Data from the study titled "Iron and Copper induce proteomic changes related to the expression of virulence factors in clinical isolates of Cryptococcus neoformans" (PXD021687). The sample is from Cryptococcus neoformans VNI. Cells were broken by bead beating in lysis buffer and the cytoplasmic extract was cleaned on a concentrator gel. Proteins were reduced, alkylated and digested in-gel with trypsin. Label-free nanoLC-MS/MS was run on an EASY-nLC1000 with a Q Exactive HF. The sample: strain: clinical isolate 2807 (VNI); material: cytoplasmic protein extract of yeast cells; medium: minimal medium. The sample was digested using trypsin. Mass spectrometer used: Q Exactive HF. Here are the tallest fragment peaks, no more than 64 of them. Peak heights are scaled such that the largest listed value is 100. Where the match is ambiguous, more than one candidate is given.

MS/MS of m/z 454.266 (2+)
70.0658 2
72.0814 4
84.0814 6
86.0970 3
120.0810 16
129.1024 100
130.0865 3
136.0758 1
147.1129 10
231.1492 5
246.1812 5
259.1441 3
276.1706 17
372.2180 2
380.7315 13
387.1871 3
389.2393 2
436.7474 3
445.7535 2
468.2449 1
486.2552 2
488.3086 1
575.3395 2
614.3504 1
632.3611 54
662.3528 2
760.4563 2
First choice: FKGSVE(me)VK [90%]
Elemental formula: C42H70N10O12
Share of listed intensity explained: 93%
Precursor neutral mass: 906.517 Da
Stretches of unproven order: none
Peak identities: {"72.0814": "Imm-V", "84.0814": "Imm-K-NH3", "120.0810": "Imm-F", "129.1024": "y1-H2O", "130.0865": "y1-NH3", "147.1129": "y1", "246.1812": "y2", "259.1441": "b2-NH3", "276.1706": "b2", "380.7315": "y7 2+", "387.1871": "internal GSVE(me)", "389.2393": "y3", "445.7535": "precursor-NH3 2+", "488.3086": "y4", "575.3395": "y5", "614.3504": "y6-H2O", "632.3611": "y6", "662.3528": "b6", "760.4563": "y7"}